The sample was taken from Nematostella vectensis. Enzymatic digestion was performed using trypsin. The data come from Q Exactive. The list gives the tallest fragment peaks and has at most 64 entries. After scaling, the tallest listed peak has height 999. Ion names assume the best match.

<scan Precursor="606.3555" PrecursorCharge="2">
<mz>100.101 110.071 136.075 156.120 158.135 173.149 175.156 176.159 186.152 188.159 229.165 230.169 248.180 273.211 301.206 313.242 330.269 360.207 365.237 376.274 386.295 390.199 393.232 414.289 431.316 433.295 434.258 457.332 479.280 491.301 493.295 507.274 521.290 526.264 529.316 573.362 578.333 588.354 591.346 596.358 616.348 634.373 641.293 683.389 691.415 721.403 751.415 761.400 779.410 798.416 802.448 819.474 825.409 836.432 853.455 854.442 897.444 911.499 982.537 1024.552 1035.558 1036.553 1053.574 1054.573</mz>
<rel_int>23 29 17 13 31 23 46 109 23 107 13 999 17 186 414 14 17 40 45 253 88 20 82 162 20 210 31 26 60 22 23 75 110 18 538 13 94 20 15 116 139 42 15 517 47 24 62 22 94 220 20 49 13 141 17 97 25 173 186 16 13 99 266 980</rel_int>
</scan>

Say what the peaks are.
136.075,imm Y
230.169,cleaved tag
273.211,a1
301.206,b1
376.274,y1
386.295,a2
414.289,b2
433.295,y2
529.316,b3
588.354,a4
596.358,y3
616.348,b4
683.389,y4
751.415,a5
761.400,b5-18
779.410,b5
798.416,y5
836.432,b6
911.499,y6

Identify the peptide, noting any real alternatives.
[TMT6plex]-AIDSYGK[TMT6plex] (prob. 99%)

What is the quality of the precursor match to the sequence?
Expected m/z 606.3554; deviation +0.1 ppm.

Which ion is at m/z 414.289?
The peak at m/z 414.289 is assigned to b2, which represents the first 2 residues (AI), charge 1+.

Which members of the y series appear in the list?
y1, y2, y3, y4, y5 and y6.

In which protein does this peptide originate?
Aminopeptidase NAALADL1 (NEMVEDRAFT_v1g99196, A7RZU1), residues 521 to 527.